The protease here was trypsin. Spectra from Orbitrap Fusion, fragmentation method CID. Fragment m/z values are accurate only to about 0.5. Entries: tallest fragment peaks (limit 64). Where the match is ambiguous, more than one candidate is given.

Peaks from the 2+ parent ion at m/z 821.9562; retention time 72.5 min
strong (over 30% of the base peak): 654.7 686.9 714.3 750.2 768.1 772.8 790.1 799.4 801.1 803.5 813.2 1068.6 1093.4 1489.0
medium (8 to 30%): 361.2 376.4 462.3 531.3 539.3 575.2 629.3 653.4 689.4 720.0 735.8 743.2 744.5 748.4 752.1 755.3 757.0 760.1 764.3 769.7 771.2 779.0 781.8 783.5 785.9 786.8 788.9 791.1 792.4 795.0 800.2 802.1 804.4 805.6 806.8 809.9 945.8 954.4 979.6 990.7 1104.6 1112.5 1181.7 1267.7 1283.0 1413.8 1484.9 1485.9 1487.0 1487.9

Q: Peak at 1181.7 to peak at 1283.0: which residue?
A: It works out to 101.3, which fits threonine (T) (residue mass 101.0).

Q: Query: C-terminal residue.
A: Lysine, symbol K.

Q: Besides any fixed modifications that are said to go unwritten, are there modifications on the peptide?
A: Yes. Present: a TMT 6/10/11-plex tag on the N-terminus, acetylation on K6 and a TMT 6/10/11-plex tag on K9.

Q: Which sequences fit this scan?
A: {"(+229.16)-MTLNMK(+42.01)NYK(+229.16)": "99%"}

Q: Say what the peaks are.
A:
361.2 b1
376.4 y1
462.3 b2
539.3 y2
575.2 b3
653.4 y3
689.4 b4
813.2 precursor-H2O++
954.4 y5
990.7 b6
1068.6 y6
1104.6 b7
1181.7 y7
1267.7 b8
1283.0 y8

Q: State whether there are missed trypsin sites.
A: No missed cleavages.